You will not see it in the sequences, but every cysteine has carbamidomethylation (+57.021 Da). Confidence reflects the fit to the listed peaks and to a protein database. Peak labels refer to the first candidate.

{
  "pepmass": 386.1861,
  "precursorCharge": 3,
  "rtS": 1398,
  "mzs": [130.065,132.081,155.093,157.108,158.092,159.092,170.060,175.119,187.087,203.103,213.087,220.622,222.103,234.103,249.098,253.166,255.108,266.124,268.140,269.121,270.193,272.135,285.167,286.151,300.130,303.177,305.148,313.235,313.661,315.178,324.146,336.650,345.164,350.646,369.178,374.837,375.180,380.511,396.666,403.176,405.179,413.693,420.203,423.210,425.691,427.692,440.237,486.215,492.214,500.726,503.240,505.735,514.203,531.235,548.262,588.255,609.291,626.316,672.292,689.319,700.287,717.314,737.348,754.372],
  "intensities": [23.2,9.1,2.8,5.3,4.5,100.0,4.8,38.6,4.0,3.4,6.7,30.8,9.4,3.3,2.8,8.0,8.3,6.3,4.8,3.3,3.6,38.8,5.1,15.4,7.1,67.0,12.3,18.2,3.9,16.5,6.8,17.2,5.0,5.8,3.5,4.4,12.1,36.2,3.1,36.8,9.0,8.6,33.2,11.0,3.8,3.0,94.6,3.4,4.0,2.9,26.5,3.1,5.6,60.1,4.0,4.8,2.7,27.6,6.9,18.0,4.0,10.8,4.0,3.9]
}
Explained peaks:
y1+	175.119
y2+	303.177
y3+	440.237
y3++	220.622
y4+	626.316
y4++	313.661
y5+	754.372
y7++	500.726
b2+	272.135
b3+	403.176
b4+	531.235
b4++	266.124
b5+	717.314
b6++	427.692
y1-H2O+	157.108
y1-NH3+	158.092
y2-H2O+	285.167
y2-NH3+	286.151
y3-NH3+	423.210
y4-NH3+	609.291
y4-NH3++	305.148
y5-NH3+	737.348
y5-NH3++	369.178
y7-NH3++	492.214
b2-NH3+	255.108
b4-NH3+	514.203
b5-NH3+	700.287
b5-NH3++	350.646
a3+	375.180
a4+	503.240
a5+	689.319
p-NH3+++	380.511
int. WH	324.146
imm(W)	159.092
Peptide: RDMQWHQR 99%
Calculated monoisotopic mass: 1155.5356 Da
Precursor error: +0.8 ppm
Intensity explained: 75%
Backbone bonds with an ion: 7 of 7
Protein's organism: Bos taurus
Observed mass: 1155.536 Da
Peptide ends: one end was not made by the enzyme
Residues whose order the peaks leave open: none

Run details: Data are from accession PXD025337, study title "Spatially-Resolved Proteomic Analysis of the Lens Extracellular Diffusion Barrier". The origin of the sample is Bos taurus. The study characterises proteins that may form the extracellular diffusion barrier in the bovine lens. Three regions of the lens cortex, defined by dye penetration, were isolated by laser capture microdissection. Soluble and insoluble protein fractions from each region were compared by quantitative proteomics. Recorded for this sample: material: lens cortex (laser capture microdissected). The enzyme used for digestion was trypsin. Peptides were fragmented with HCD and the spectra were recorded on Q Exactive Plus.